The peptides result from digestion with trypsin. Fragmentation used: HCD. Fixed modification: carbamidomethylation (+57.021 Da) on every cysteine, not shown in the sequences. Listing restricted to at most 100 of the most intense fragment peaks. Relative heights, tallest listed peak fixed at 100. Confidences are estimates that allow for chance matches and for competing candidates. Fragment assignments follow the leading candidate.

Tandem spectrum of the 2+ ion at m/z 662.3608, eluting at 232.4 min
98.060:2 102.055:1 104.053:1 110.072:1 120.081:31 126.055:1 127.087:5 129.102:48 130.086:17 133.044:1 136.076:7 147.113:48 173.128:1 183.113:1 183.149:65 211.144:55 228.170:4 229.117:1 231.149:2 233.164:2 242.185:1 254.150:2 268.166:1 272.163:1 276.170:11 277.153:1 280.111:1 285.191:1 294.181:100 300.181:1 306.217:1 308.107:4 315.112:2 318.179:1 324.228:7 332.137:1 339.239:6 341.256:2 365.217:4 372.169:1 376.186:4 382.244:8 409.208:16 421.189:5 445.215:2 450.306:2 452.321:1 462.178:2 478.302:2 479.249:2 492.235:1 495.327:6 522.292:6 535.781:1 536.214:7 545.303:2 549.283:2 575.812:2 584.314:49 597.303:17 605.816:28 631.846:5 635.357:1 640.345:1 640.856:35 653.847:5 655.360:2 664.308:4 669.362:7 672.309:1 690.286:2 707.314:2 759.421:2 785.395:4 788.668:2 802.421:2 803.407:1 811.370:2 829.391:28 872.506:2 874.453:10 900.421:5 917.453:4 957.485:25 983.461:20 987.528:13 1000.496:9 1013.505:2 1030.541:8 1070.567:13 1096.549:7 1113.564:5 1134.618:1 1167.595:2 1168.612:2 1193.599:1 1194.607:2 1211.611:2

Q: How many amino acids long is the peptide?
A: Residue count: 10.

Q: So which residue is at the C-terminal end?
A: The residue is lysine (K).

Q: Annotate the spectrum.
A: 147.113: y1+, 294.181: y2+, 409.208: y3+, 522.292: y4+, 669.362: y5+, 829.391: y6+, 957.485: y7+, 479.249: y7++, 1070.567: y8+, 584.314: y9++, 254.150: b2+, 495.327: b4+, 655.360: b5+, 802.421: b6+, 1030.541: b8+, 130.086: y1-NH3+, 276.170: y2-H2O+, 277.153: y2-NH3+, 478.302: b4-NH3+, 785.395: b6-NH3+, 1013.505: b8-NH3+, 129.102: a1+, 339.239: a3+, 653.847: precursor-NH3++, 183.149: internal PI-CO, 211.144: internal PI, 229.117: internal LD, 242.185: internal IK, 280.111: internal CF-CO, 308.107: internal CF, 376.186: internal FLD, 421.189: internal CFL, 536.214: internal CFLD, 549.283: internal IKCF, 759.421: internal PIKCFL, 120.081: immonium F, 133.044: immonium C(cam)

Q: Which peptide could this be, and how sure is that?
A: [Carbamyl]-LPIKCFLDFK
Confidence: high

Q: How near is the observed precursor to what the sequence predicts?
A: Calc. m/z 662.3601, error +1.0 ppm.